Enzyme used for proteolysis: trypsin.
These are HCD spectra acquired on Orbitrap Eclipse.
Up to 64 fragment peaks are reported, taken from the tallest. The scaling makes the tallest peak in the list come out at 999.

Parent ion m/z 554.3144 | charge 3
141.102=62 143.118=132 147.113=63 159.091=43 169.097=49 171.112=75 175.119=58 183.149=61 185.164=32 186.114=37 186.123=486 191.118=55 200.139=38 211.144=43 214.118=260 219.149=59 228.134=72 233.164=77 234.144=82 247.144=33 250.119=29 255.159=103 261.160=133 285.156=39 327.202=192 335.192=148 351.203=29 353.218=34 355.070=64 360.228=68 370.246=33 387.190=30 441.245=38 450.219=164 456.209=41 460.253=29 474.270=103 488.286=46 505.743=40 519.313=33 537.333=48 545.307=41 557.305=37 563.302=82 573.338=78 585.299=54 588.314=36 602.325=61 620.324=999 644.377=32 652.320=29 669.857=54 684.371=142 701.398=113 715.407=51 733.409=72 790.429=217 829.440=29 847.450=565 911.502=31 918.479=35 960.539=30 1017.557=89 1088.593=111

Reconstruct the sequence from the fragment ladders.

In neutral form, the 3+ precursor at m/z 554.3144 has a mass of 1659.921 Da.

y series | from C-terminus | start H2O + H+ (19.018):
y1 147.113: +128.095 = K
y2 234.144: +87.031 = S
y3 335.192: +101.048 = T
y4 450.219: +115.027 = D
y5 563.302: +113.083 = L/I
y6 620.324: +57.022 = G
y7 733.409: +113.085 = L/I
y8 790.429: +57.020 = G
y9 847.450: +57.021 = G
y10 960.539: +113.089 = L/I
y11 1017.557: +57.018 = G
y12 1088.593: +71.036 = A
From the last y ion to the intact peptide (MH+): 572.34 = an unread stretch

Take a proton (1.007) as the start and read the b series from the N-terminus:
b2 214.118: +213.111 = tentatively G + R, or N + V, order unknown
b3 327.202: +113.084 = L/I
b4 474.270: +147.068 = F
b5 573.338: +99.068 = V
b6 644.377: +71.039 = A
b7 701.398: +57.021 = G

Result: <213.111>LFVAGLGGLGLDTSK, incomplete where a mass is shown. Leu and Ile weigh the same, so both are written L.

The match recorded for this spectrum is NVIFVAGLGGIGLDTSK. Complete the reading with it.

NV accounts for the 213.111 gap (calc. 213.111).
Calculated mass 1659.920 Da; observed 1659.921 Da.

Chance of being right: 99%
Peak identities: 143.118 internal-VA-CO | 147.113 y1 | 171.112 internal-VA | 186.123 a2 | 214.118 b2 | 219.149 internal-FV-CO | 228.134 internal-VAG | 233.164 internal-IF-CO | 234.144 y2 | 247.144 internal-FV | 261.160 internal-IF | 285.156 internal-GLGG | 327.202 b3 | 335.192 y3 | 360.228 internal-VIF | 387.190 internal-GLDT | 450.219 y4 | 474.270 b4 | 563.302 y5 | 573.338 b5 | 620.324 y6 | 644.377 b6 | 684.371 b7-NH3 | 701.398 b7 | 733.409 y7 | 790.429 y8 | 829.440 y9-H2O | 847.450 y9 | 911.502 b10-NH3 | 960.539 y10 | 1017.557 y11 | 1088.593 y12